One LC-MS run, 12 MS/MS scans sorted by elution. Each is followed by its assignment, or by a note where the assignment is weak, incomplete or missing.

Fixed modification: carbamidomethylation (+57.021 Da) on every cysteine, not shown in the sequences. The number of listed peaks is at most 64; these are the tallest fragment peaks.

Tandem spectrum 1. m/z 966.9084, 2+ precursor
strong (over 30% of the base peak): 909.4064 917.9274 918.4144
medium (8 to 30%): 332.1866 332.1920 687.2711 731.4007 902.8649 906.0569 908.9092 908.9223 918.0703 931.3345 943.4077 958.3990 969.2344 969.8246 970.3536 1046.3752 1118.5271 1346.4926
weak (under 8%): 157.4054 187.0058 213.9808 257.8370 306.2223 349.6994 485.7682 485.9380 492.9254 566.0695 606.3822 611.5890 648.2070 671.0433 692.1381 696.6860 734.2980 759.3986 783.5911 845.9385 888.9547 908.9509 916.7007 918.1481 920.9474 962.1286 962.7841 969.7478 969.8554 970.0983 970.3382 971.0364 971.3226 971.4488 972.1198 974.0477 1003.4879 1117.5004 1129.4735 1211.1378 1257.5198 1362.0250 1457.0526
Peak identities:
mz,ion
332.1920,y3 +QGK
687.2711,y6 +TSS[Phospho]
931.3345,y8 +DE
1046.3752,y9 +D
1346.4926,y12 +TAQ
902.8649,y16++
759.3986,b7
1117.5004,b10 +QDD
917.9274,parent-H3PO4++
958.3990,parent-NH3++
Hits: {"KETVETAQDDETSS[Phospho]QGK": "likely", "KETVETAQDDETS[Phospho]SQGK": "unlikely", "KETVETAQDDET[Phospho]SSQGK": "unlikely"}

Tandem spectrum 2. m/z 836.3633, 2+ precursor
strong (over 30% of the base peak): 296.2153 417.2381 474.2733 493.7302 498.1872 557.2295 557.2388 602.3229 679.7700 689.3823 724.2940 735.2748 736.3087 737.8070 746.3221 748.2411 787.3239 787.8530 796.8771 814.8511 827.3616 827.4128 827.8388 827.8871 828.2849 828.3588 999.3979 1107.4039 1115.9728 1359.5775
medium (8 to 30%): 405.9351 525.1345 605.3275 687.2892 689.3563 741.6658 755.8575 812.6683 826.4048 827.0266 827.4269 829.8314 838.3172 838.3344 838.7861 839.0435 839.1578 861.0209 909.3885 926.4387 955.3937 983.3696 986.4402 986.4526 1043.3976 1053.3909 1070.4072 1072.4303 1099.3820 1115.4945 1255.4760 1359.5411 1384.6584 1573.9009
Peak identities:
mz,ion
417.2381,y3 +EIR
474.2733,y4 +G
602.3229,y5 +Q
689.3563,y6 +S
826.4048,y7 +H
986.4526,y8 +C
493.7302,y8++
1115.4945,y9 +E
679.7700,y10++ +Y[Phospho]
736.3087,y11++ +L
557.2388,b4
983.3696,b7 +ECH
1070.4072,b8 +S
1255.4760,b10 +QG
828.2849,b6-H2O
827.3616,parent-H2O++
827.8388,parent-NH3++
827.4128,y7 isotope
Hits: {"VTLY[Phospho]ECHSQGEIR": "confident"}
Calculated monoisotopic mass: 1670.7124 Da; Precursor mass error: -0.2 ppm

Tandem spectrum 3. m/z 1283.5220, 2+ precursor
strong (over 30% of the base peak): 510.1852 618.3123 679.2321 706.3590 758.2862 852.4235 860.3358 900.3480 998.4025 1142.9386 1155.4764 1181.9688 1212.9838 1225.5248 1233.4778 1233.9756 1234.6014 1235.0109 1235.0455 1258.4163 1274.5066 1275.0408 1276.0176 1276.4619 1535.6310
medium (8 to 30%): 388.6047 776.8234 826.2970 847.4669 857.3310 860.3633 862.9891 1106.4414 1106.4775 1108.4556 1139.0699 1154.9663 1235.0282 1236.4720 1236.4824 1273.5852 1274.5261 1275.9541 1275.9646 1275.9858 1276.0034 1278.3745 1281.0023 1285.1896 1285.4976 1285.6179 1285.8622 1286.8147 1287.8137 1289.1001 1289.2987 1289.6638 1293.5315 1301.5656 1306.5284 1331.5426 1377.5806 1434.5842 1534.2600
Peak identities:
mz,ion
852.4235,y7
1106.4414,y9 +SS[Phospho]
1306.5284,y11 +AE
1434.5842,y13 +GA
1535.6310,y14 +T
1154.9663,y22++
860.3358,b9
1331.5426,b15
1274.5066,parent-H2O++
1155.4764,y22++ isotope
Hits: {"AADSQNSGEGNTGAAESS[Phospho]FSQEVSR": "possible", "AADSQNSGEGNTGAAES[Phospho]SFSQEVSR": "unlikely", "AADSQNSGEGNTGAAESSFS[Phospho]QEVSR": "unlikely"}

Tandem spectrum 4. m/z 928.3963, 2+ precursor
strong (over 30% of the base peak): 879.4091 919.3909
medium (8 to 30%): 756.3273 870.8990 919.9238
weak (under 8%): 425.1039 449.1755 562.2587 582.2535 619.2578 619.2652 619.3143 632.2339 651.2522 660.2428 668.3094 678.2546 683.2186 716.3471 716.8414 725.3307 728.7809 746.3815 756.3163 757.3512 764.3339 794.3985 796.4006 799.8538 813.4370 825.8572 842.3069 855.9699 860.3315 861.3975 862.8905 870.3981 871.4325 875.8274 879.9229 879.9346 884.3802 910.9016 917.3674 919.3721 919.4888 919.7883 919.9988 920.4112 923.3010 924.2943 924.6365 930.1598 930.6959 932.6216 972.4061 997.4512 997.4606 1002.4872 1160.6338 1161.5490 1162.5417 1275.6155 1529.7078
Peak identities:
mz,ion
619.2652,y5
756.3273,y6 +H
884.3802,y7 +Q
997.4606,y8 +L
716.3471,y12++
799.8538,y13++ +S[Phospho]
425.1039,b3 +EQS[Phospho]
972.4061,b8
678.2546,b6-H2O
842.3069,b7-NH3
1002.4872,b9-H3PO4
879.4091,parent-H3PO4++
919.3909,parent-H2O++
Hits: {"EQS[Phospho]GTIYLQHADEER": "probable"}
Calculated monoisotopic mass: 1854.7785 Da; Precursor mass error: -0.3 ppm

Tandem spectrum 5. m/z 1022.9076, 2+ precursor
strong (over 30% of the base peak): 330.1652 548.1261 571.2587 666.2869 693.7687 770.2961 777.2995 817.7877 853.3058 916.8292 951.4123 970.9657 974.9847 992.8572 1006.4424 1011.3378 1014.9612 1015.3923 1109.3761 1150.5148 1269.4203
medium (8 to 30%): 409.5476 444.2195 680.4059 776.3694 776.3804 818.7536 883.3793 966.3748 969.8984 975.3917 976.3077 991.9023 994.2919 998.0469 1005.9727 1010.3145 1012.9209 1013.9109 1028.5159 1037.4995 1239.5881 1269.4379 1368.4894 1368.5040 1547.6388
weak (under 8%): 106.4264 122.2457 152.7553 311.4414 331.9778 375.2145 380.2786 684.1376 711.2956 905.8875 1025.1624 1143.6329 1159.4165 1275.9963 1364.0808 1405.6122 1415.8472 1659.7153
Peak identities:
mz,ion
1010.3145,y7
1109.3761,y8 +V
1269.4203,y9 +C
1368.4894,y10 +V
916.8292,y14++
776.3804,b7
1150.5148,b10 +CVD
1013.9109,parent-H2O++
Hits: {"VLESTM[Oxidation]VCVDNSEY[Phospho]M[Oxidation]R": "probable"}
Calculated monoisotopic mass: 2043.7989 Da; Precursor mass error: +0.9 ppm

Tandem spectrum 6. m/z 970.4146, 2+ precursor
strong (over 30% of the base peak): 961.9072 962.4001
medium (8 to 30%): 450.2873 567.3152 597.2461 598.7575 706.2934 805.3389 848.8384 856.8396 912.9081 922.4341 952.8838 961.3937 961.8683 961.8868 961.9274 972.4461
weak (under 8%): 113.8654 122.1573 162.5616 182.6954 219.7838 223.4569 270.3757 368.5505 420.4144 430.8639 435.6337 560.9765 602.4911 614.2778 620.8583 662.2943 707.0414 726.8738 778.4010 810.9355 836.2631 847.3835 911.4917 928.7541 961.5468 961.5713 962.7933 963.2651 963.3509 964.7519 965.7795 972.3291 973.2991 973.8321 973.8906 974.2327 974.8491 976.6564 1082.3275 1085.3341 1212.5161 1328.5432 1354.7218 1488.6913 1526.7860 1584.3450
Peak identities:
mz,ion
450.2873,y3 +FKR
1212.5161,y8
856.8396,y12++
614.2778,b5
597.2461,b5-NH3
961.3937,parent-H2O++
961.9072,parent-NH3++
962.4001,parent-NH3++ isotope
Hits: {"QVQEENFEY[Phospho]QDFKR": "probable"}
Calculated monoisotopic mass: 1938.8149 Da; Precursor mass error: -0.1 ppm

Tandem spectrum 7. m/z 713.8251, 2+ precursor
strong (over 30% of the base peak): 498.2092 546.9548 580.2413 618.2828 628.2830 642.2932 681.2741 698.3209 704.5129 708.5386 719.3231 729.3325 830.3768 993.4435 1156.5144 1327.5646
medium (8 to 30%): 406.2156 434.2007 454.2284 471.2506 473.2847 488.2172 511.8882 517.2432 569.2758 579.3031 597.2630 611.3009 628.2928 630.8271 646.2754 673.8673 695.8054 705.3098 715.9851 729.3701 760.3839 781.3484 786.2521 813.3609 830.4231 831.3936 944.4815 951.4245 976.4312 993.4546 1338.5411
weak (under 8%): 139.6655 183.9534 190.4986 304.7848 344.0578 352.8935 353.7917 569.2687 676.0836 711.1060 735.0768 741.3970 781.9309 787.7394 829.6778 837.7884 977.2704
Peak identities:
mz,ion
628.2830,y4
729.3325,y5 +T
830.3768,y6 +T
993.4435,y7 +Y
1156.5144,y8 +Y
1327.5646,y10 +GN
434.2007,b4
597.2630,b5 +Y
698.3209,b6 +T
813.3609,y6-NH3
488.2172,y7-H2O++
580.2413,b5-NH3
781.3484,b7-H2O
569.2687,a5
705.3098,parent-NH3++
Hits: {"VGNYYTTPIY[Phospho]R": "confident"}
Calculated monoisotopic mass: 1425.6330 Da; Precursor mass error: +1.9 ppm

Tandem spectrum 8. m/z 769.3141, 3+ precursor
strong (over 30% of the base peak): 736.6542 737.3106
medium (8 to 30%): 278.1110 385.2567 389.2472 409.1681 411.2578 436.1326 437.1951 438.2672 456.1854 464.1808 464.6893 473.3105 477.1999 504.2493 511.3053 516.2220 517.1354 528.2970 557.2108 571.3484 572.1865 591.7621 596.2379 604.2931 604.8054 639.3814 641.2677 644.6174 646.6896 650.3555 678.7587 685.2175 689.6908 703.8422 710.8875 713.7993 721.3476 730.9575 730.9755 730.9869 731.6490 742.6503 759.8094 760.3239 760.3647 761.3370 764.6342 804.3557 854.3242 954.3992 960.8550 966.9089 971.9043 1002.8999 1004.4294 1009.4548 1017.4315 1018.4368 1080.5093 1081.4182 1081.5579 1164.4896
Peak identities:
mz,ion
389.2472,y3 +LEK
639.3814,y5 +HI
591.7621,y9++
1164.4896,y9-H2O
954.3992,y16-H3PO4++
464.1808,b8-H3PO4++
966.9089,b16-H3PO4++
736.6542,parent-H3PO4+++
Hits: {"HYNEEGS[Phospho]QVY[Phospho]NDAHILEK": "possible", "HY[Phospho]NEEGSQVY[Phospho]NDAHILEK": "possible"}

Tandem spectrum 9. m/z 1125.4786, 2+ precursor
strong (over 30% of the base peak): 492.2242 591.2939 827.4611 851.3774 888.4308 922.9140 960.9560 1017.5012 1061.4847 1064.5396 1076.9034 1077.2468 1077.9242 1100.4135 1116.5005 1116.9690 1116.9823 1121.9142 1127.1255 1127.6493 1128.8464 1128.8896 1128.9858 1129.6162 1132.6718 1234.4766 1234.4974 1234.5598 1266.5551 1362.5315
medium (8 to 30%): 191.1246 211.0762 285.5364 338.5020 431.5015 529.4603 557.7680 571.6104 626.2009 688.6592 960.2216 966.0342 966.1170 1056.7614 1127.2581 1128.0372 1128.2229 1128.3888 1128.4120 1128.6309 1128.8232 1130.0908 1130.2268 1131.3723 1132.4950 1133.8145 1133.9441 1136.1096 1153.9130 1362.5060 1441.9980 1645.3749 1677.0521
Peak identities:
mz,ion
492.2242,y4
591.2939,y5 +V
888.4308,y8 +PEA
1132.4950,y10 +DE
1362.5315,b10
1116.9690,parent-NH3++
Hits: {"LLDRFDY[Phospho]DDEPEAVEESK": "possible"}

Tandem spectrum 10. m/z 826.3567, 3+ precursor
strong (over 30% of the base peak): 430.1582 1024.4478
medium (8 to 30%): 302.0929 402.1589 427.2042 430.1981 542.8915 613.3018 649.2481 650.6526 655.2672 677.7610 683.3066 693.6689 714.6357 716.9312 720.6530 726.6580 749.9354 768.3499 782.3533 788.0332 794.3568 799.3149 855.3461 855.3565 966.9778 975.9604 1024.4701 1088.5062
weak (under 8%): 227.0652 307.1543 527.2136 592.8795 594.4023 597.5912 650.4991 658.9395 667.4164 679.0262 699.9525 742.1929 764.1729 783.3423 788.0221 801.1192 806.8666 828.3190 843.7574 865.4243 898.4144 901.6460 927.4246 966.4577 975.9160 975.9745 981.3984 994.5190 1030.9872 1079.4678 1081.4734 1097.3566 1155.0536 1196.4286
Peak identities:
mz,ion
427.2042,y3 +HDR
613.3018,y5 +SV
307.1543,y5++
677.7610,y12++
855.3565,y15++ +LLE
975.9160,y17++ +QI
1024.4478,y18++ +P
302.0929,b3 +DGE
430.1582,b4 +Q
527.2136,b5 +P
655.2672,b6 +Q
768.3499,b7 +I
994.5190,b9 +LL
1079.4678,y19-H2O++
402.1589,a4
Hits: {"DGEQPQILLEDSS[Phospho]AGEDSVHDR": "possible", "DGEQPQILLEDS[Phospho]SAGEDSVHDR": "unlikely"}

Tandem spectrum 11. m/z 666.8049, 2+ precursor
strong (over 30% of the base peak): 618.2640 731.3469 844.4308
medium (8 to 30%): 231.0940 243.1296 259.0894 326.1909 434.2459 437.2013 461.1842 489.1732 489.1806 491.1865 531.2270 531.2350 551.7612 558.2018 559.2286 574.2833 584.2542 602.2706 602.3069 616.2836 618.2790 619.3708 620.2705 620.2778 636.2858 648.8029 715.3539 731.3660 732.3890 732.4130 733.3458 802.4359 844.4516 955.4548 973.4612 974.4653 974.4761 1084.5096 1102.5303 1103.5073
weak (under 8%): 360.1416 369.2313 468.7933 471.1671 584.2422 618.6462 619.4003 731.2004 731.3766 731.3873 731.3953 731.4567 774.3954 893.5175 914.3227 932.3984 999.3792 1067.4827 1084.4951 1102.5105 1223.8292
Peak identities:
mz,ion
531.2350,y3 +Y[Phospho]IR
618.2640,y4 +S
731.3469,y5 +L
844.4308,y6 +L
973.4612,y7 +E
1102.5105,y8 +E
551.7612,y8++
616.2836,y9++ +E
231.0940,b2 +TE
360.1416,b3 +E
489.1806,b4 +E
602.2706,b5 +L
715.3539,b6 +L
955.4548,y7-H2O
1084.5096,y8-H2O
471.1671,b4-H2O
584.2542,b5-H2O
461.1842,a4
259.0894,int EE
Hits: {"TEEELLSY[Phospho]IR": "confident"}
Calculated monoisotopic mass: 1331.6010 Da; Precursor mass error: -4.3 ppm

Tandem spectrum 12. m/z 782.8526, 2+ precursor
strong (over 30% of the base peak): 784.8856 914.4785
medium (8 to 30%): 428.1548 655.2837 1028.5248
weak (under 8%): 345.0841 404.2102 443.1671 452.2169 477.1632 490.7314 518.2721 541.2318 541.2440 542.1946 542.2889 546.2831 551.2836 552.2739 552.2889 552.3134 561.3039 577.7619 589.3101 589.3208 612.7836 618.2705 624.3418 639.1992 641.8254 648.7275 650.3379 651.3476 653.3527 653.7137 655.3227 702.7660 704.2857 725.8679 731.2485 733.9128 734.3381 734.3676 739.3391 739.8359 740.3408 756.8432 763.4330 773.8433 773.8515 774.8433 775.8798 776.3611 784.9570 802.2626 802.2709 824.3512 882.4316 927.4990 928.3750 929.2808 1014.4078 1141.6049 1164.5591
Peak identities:
mz,ion
404.2102,y4
551.2836,y5 +F
650.3379,y6 +V
763.4330,y7 +I
655.2837,y11++
739.3391,y13++ +PA
639.1992,b6
802.2626,b7 +Y
1014.4078,b9 +IV
641.8254,y12-H3PO4++
541.2318,b6-H3PO4
704.2857,b7-H3PO4
773.8433,parent-H2O++
739.8359,y13++ isotope
740.3408,y13++ 2nd isotope
Hits: {"SPAS[Phospho]DTYIVFGEAK": "possible", "SPASDT[Phospho]YIVFGEAK": "unlikely", "S[Phospho]PASDTYIVFGEAK": "unlikely"}

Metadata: The sample derives from Homo sapiens. Conditions of this sample: strain: HEK293T; material: cell lysate; extract: TiO2 phosphopeptide enrichment. Proteolysis was carried out with trypsin.